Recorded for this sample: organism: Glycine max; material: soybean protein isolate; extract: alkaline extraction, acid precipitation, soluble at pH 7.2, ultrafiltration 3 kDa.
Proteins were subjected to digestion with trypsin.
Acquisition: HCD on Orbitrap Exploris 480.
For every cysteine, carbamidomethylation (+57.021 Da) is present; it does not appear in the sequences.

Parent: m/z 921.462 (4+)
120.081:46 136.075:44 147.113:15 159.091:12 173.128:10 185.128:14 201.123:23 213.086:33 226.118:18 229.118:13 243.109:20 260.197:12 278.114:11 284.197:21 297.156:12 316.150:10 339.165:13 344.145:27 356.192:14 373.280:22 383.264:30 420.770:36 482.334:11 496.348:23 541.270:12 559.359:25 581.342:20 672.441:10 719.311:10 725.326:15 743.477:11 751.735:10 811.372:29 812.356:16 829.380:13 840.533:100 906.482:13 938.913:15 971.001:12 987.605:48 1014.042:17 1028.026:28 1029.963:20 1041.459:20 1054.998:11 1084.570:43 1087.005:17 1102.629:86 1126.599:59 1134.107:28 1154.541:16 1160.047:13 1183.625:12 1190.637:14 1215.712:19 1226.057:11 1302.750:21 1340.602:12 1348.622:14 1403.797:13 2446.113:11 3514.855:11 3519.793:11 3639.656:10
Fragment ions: none made
Matches: none found
Neutral mass: 3681.819 Da